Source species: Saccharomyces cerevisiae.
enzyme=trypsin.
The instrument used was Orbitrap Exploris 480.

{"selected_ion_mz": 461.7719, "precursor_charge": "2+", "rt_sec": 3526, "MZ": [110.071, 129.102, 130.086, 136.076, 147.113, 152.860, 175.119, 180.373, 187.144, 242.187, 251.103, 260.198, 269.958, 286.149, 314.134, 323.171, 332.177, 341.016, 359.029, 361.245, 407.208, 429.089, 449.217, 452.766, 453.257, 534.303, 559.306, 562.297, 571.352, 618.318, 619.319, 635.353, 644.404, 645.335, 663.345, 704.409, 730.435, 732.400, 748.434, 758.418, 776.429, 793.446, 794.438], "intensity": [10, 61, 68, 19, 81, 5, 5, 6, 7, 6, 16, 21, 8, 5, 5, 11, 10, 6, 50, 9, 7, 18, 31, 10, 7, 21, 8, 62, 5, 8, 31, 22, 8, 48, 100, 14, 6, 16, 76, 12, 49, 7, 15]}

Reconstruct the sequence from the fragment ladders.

The uncharged mass of the precursor at m/z 461.7719 (2+) is 921.529 Da.

Reading the y ions from the C-terminus, with water plus a proton (19.018) as the start:
y1 147.113: +128.095 = K
y2 260.198: +113.085 = L/I
y3 361.245: +101.047 = T
End of the y ladder to MH+: 561.29 = a gap of unknown composition

Stepping through the b ions from the N-terminus, beginning from a proton (1.007):
b2 286.149: +285.142 = a gap (could be E + R, or V + W, in either order)
b3 449.217: +163.068 = Y
b4 562.297: +113.080 = L/I
b5 663.345: +101.048 = T
b6 776.429: +113.084 = L/I
MH+ - H2O - last b ion: 128.10 = K

So far the sequence reads [285.142 Da]YLTLK, with masses in place of the unread parts. L stands for leucine or isoleucine, which have the same mass.

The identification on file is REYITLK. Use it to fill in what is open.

RE accounts for the 285.142 gap (calc. 285.144).
Calculated mass 921.528 Da; observed 921.529 Da.

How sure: very high, 98%
Fragment assignments: [(129.102, "y1-H2O"), (130.086, "y1-NH3"), (136.076, "immonium Y"), (147.113, "y1"), (242.187, "y2-H2O"), (260.198, "y2"), (286.149, "b2"), (323.171, "b5-H2O^2+"), (332.177, "b5^2+"), (361.245, "y3"), (449.217, "b3"), (452.766, "precursor-H2O^2+"), (453.257, "precursor-NH3^2+"), (534.303, "a4"), (562.297, "b4"), (635.353, "a5"), (645.335, "b5-H2O"), (663.345, "b5"), (748.434, "y6-H2O"), (758.418, "b6-H2O"), (776.429, "b6")]